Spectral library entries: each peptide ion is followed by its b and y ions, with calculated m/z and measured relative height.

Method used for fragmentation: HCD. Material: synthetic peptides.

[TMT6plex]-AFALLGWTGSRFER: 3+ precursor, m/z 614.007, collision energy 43
175.119 70 y1
226.119 2 y3^2+
301.207 33 b1
304.162 6 y2
347.685 1 y5^2+
376.196 5 y6^2+
426.720 5 y7^2+
448.276 44 b2
451.230 12 y3
519.313 100 b3
519.759 3 y8^2+
548.270 5 y9^2+
604.812 5 y10^2+
632.397 59 b4
661.354 3 y11^2+
695.396 2 b11^2+
696.873 4 y12^2+
745.481 12 b5
751.385 2 y6
770.407 5 y13^2+
802.502 16 b6
833.451 4 b13^2+
852.432 2 y7
1095.533 3 y9

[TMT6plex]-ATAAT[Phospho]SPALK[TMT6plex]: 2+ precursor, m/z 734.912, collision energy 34
301.207 37 b1
376.276 100 y1
402.255 36 b2
473.292 30 b3
489.360 21 y2
544.329 33 b4
657.450 59 y4
744.482 74 y5
1067.570 6 y8

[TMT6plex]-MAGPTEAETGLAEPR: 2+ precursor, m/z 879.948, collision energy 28
175.119 5 y1
272.172 100 y2
361.211 37 b1
401.214 3 y3
432.248 32 b2
472.251 3 y4
489.269 20 b3
635.817 1 y12^2+
642.357 3 y6
687.370 3 b5
743.405 13 y7
816.412 11 b6
872.447 6 y8
887.449 3 b7
943.484 9 y9
1016.492 9 b8
1072.527 2 y10
1117.540 2 b9
1174.561 3 b10
1270.627 8 y12
1287.645 4 b11
1327.649 11 y13
1358.682 4 b12
1398.686 12 y14
1487.725 18 b13

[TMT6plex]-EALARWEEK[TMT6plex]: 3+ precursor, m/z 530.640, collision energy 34
359.213 22 b1
376.276 68 y1
385.740 100 b5^2+
410.724 8 y4^2+
430.250 32 b2
478.779 9 b6^2+
488.774 5 y5^2+
505.318 100 y2
524.293 11 y6^2+
580.835 12 y7^2+
607.822 32 b8^2+
614.371 35 b4
616.353 84 y8^2+
634.361 63 y3
820.440 50 y4

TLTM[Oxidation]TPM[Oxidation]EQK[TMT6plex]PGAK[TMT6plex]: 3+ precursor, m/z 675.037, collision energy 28
215.139 9 b2
301.197 3 y4^2+
316.187 5 b3
376.276 3 y1
463.222 4 b4
479.826 10 y5^2+
504.334 2 y3
543.855 6 y6^2+
564.270 6 b5
601.387 34 y4
608.377 5 y7^2+
661.323 2 b6
681.894 4 y8^2+
711.862 7 b10^2+
730.421 100 y9^2+
780.945 34 y10^2+
854.462 10 y11^2+
904.986 15 y12^2+